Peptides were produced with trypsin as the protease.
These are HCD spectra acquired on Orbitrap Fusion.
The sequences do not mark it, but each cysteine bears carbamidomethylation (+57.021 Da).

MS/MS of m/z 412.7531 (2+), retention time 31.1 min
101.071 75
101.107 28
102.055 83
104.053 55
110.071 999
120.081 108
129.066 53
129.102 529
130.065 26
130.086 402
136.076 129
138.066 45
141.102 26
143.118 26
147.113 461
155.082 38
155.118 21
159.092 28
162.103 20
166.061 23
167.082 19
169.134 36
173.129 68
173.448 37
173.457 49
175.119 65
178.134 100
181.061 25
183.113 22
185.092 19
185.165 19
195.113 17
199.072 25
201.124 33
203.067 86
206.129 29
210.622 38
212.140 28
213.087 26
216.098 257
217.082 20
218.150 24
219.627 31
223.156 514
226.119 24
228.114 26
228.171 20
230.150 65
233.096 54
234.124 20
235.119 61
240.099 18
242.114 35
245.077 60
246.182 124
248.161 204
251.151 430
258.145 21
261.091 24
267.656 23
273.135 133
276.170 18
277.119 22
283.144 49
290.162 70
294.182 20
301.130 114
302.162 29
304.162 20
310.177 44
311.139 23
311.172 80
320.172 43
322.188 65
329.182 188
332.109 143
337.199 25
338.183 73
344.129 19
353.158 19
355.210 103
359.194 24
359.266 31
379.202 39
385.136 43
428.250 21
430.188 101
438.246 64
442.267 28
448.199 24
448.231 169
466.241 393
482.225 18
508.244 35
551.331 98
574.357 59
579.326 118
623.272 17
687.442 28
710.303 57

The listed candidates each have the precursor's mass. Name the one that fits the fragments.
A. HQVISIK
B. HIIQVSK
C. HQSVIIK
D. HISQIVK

Selected: D, HISQIVK.

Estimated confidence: 0.99
Interpreted peaks: {"101.071": "Q immonium", "101.107": "K immonium", "110.071": "H immonium", "129.102": "y1-H2O", "130.086": "y1-NH3", "147.113": "y1", "173.129": "int. IS-CO", "183.113": "int. IS-H2O", "201.124": "int. IS", "216.098": "int. SQ", "223.156": "a2", "228.171": "y2-H2O", "246.182": "y2", "251.151": "b2", "311.172": "int. ISQ-H2O", "320.172": "b3-H2O", "329.182": "int. ISQ", "338.183": "b3", "359.266": "y3", "428.250": "int. SQIV", "438.246": "a4", "442.267": "int. ISQI", "448.231": "b4-H2O", "466.241": "b4", "551.331": "a5", "574.357": "y5", "579.326": "b5", "687.442": "y6"}